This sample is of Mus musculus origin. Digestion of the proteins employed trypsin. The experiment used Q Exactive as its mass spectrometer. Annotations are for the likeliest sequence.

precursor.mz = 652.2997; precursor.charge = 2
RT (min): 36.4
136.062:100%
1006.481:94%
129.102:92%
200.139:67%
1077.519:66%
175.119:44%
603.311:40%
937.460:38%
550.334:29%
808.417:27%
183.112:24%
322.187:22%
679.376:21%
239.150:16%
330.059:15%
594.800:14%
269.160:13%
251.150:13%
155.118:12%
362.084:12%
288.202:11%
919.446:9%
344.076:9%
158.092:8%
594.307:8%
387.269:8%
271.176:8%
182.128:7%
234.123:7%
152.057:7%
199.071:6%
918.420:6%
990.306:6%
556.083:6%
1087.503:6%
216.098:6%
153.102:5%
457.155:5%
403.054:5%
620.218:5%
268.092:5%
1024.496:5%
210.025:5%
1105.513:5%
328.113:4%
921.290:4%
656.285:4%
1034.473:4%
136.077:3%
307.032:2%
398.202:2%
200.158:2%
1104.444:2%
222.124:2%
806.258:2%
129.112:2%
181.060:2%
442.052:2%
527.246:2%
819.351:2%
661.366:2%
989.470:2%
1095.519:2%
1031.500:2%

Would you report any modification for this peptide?
Yes. Mods: phosphorylation on S3.

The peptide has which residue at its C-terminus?
It is arginine (R).

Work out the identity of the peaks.
Imm-R (129.112), Imm-Y (136.077), y1-NH3 (158.092), y1 (175.119), b2-H2O (182.128), b2-NH3 (183.112), b2 (200.139), b3-H3PO4 (269.160), y2-NH3 (271.176), y2 (288.202), y3 (387.269), b4-H3PO4 (398.202), b5-H3PO4 (527.246), y4 (550.334), p-H3PO4++ (603.311), b6-H3PO4 (656.285), y5-H2O (661.366), y5 (679.376), y6 (808.417), b7-H3PO4 (819.351), b8-H3PO4 (918.420), y7-H2O (919.446), y7 (937.460), y8-H3PO4 (1006.481), b9-H3PO4 (1031.500), y9-H3PO4 (1077.519), y8 (1104.444)

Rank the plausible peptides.
KAS(ph)EEEYVIR 99%

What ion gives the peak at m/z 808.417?
Ion: y6. m/z: 808.417. Corresponds to the last 6 residues (EEYVIR), charge 1+.